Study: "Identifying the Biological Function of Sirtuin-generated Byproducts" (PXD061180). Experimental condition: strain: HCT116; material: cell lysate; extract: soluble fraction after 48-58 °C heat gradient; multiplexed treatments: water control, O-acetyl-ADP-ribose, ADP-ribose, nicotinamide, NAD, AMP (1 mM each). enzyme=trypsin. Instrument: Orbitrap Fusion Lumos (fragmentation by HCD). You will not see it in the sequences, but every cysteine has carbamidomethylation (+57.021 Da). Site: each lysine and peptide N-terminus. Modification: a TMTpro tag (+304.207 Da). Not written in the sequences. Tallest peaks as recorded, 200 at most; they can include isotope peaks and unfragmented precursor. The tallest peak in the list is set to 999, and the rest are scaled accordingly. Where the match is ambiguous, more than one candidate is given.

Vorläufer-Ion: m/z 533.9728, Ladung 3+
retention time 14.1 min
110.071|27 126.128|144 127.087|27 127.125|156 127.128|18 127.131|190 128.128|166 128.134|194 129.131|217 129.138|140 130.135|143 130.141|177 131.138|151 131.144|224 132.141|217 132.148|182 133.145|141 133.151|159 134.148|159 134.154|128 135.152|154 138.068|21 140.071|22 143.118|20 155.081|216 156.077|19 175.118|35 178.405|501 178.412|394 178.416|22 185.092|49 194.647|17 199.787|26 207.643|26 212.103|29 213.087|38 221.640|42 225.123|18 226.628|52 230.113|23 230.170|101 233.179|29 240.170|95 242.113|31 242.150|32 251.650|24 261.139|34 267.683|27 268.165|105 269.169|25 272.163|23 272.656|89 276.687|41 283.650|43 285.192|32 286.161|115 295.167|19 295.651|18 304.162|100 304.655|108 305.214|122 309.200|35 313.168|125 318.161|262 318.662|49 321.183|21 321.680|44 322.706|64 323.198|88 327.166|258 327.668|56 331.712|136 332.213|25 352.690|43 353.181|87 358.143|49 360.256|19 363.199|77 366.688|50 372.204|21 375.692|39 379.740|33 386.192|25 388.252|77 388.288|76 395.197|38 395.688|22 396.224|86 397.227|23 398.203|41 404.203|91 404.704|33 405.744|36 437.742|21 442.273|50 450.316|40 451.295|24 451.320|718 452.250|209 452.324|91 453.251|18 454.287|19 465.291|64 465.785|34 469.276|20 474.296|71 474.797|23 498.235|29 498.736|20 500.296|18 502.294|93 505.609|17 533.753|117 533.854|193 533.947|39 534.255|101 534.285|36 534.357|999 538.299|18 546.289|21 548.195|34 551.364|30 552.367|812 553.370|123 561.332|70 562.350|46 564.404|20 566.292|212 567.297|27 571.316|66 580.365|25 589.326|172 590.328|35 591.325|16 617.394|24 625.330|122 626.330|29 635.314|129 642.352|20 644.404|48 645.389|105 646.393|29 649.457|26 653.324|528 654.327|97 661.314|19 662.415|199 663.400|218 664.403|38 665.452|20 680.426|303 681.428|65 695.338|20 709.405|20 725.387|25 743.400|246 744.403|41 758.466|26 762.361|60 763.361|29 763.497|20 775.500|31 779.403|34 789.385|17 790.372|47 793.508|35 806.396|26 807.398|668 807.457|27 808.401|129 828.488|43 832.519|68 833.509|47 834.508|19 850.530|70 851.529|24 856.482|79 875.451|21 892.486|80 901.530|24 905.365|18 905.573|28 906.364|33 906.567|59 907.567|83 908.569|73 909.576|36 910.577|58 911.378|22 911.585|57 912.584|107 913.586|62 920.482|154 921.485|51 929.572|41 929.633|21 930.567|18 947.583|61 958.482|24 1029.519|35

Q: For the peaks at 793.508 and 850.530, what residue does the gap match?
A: The two peaks differ by 57.022; this matches glycine (G), residue mass 57.021.

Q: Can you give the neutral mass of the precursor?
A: The value is 1598.897 Da, the product of (m/z − 1.00728) and 3.

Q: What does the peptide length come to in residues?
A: The peptide is 9 residues long.

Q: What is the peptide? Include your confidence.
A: M[Oxidation]NSPGLQTK - firm

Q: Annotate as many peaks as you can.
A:
451.320	y1
552.367	y2
276.687	y2(2+)
680.426	y3
793.508	y4
850.530	y5
947.583	y6
474.296	y6(2+)
452.250	b1
566.292	b2
653.324	b3
807.398	b5
920.482	b6
534.357	y2-H2O
267.683	y2-H2O(2+)
662.415	y3-H2O
663.400	y3-NH3
331.712	y3-H2O(2+)
775.500	y4-H2O
388.252	y4-H2O(2+)
832.519	y5-H2O
833.509	y5-NH3
929.572	y6-H2O
465.291	y6-H2O(2+)
465.785	y6-NH3(2+)
502.294	b2-CH4SO
589.326	b3-CH4SO
635.314	b3-H2O
743.400	b5-CH4SO
789.385	b5-H2O
790.372	b5-NH3
856.482	b6-CH4SO
538.299	a2
625.330	a3
779.403	a5
892.486	a6
127.087	internal-PG-CO
155.081	internal-PG
185.092	internal-SP
212.103	internal-QT-H2O
230.113	internal-QT
242.113	internal-SPG
242.150	internal-LQ
268.165	internal-PGL
396.224	internal-PGLQ
305.214	cleaved tag
126.128	reporter ion
127.125	reporter ion
127.128	reporter ion
127.131	reporter ion
128.128	reporter ion
128.134	reporter ion
129.131	reporter ion
129.138	reporter ion
130.135	reporter ion
130.141	reporter ion
131.138	reporter ion
131.144	reporter ion
132.141	reporter ion
132.148	reporter ion
133.145	reporter ion
133.151	reporter ion
134.148	reporter ion
134.154	reporter ion
135.152	reporter ion
269.169	internal-PGL M+1
332.213	y3-H2O(2+) M+1
397.227	internal-PGLQ M+1
452.324	y1 M+1
453.251	b1 M+1
474.797	y6(2+) M+1
553.370	y2 M+1
567.297	b2 M+1
590.328	b3-CH4SO M+1
626.330	a3 M+1
654.327	b3 M+1
664.403	y3-NH3 M+1
681.428	y3 M+1
744.403	b5-CH4SO M+1
808.401	b5 M+1
834.508	y5-NH3 M+1
851.529	y5 M+1
921.485	b6 M+1